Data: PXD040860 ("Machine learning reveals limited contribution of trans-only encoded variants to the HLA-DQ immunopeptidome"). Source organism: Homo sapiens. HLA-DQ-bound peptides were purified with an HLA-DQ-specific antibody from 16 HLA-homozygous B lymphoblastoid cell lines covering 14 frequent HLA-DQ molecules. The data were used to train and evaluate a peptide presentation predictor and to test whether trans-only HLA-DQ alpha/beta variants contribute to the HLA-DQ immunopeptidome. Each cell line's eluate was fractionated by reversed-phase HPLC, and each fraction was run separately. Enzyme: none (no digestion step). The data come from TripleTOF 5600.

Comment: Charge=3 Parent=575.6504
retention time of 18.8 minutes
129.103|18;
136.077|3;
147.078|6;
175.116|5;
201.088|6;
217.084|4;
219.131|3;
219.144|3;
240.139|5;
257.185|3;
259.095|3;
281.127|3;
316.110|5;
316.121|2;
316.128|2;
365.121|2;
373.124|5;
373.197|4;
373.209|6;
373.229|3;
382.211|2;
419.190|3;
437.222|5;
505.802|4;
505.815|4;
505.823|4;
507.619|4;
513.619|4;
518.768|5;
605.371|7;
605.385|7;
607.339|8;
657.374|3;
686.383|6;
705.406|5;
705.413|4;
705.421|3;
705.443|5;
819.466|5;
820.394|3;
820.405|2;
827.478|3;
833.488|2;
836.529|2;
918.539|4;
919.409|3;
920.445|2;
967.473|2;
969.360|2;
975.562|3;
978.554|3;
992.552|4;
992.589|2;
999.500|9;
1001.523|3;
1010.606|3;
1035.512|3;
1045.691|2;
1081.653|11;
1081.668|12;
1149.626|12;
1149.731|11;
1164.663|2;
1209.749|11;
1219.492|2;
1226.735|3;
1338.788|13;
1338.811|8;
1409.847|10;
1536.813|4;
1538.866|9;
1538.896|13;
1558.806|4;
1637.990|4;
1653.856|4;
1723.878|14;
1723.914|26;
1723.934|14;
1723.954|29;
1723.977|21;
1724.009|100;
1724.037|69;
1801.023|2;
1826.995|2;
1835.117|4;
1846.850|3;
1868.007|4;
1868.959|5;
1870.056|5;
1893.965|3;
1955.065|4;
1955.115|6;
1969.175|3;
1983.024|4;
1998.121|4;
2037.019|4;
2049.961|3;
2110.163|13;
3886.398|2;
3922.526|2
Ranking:
#1 ADEAEKALGPLLARDR, probable, 90%
Theoretical neutral mass: 1723.9217 Da; Error: +4.4 ppm; Matched intensity: 13%; Bonds covered: 8 of 15; Organism: Homo sapiens; Observed mass: 1723.929 Da
Annotation: 1338.788 y12, 1081.653 y10, 1209.749 y11, 1409.847 y13, 1538.866 y14, 605.371 y11^2, 316.110 b3, 175.116 y1, 705.413 y13^2, 513.619 y14^3, 505.815 y9^2, 1653.856 y15, 827.478 y15^2, 1010.606 y9, 992.589 y9-H2O